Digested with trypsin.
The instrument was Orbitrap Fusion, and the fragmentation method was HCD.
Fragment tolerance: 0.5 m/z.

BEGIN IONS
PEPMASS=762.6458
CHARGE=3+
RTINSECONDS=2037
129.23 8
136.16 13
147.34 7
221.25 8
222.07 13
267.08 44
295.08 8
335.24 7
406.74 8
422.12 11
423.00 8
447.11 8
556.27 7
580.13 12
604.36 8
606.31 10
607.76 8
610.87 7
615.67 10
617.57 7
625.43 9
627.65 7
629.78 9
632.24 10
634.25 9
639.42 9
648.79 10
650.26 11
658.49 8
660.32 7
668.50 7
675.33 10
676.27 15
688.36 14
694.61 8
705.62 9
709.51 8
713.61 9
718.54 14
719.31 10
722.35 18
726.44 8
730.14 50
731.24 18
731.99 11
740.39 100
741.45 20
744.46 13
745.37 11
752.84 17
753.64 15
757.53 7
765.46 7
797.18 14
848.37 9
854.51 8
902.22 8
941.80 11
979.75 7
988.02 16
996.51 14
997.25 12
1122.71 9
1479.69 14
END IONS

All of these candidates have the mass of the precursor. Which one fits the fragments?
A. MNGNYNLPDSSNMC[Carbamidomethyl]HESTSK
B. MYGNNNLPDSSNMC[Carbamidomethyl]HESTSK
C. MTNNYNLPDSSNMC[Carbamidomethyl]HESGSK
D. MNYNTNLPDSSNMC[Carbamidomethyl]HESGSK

B, namely MYGNNNLPDSSNMC[Carbamidomethyl]HESTSK.

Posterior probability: 0.99
Interpreted peaks:
y13(2+) 740.39
a2 267.08
b6-18 676.27
y14(2+) 797.18
y6 688.36
y13 1479.69
y18(2+) 996.51
imm Y 136.16
b5 580.13
y4 422.12
y7 848.37
y11-18(2+) 625.43
y11(2+) 634.25
y16(3+) 607.76
y1-18 129.23
b2 295.08
y1 147.34
y3 335.24